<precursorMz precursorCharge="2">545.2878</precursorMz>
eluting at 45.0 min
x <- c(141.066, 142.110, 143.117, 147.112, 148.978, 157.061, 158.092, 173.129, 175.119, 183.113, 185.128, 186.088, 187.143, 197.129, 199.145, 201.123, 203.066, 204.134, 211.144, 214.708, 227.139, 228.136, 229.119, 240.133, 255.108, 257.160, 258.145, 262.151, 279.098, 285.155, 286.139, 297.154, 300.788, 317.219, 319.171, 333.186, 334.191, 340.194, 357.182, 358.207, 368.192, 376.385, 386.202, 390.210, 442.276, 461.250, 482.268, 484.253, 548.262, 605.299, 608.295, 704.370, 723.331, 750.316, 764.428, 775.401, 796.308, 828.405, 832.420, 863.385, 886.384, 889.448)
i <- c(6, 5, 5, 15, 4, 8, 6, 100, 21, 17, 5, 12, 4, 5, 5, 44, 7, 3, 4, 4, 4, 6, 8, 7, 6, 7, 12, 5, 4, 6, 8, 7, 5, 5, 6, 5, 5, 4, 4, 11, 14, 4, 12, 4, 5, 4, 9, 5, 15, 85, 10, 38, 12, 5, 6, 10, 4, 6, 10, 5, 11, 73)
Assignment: SLGGAVGSAASGR
How sure: 0.99
Next best: none close
Elemental formula: C43H76N16O17; Calculated monoisotopic mass: 1088.5574 Da; Precursor neutral mass: 1088.561 Da
What each peak is: 175.119 [y1] | 319.171 [y3] | 390.210 [y4] | 461.250 [y5] | 605.299 [y7] | 704.370 [y8] | 775.401 [y9] | 832.420 [y10] | 889.448 [y11] | 201.123 [b2] | 258.145 [b3] | 386.202 [b5] | 158.092 [y1-NH3] | 183.113 [b2-H2O] | 240.133 [b3-H2O] | 297.154 [b4-H2O] | 368.192 [b5-H2O] | 173.129 [a2] | 358.207 [a5] | 186.088 [int GGA] | 228.136 [int LGG] | 285.155 [int GGAV]

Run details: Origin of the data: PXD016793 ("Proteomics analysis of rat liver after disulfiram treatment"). The specimen is from Rattus norvegicus. Experimental condition: strain: Sprague-Dawley; material: liver; treatment: none (standard diet alone); dose: 0 mg/kg body weight; medium: standard diet; time: 12 weeks. Peptides were generated by digestion with trypsin. Instrument and fragmentation method: Q Exactive, HCD.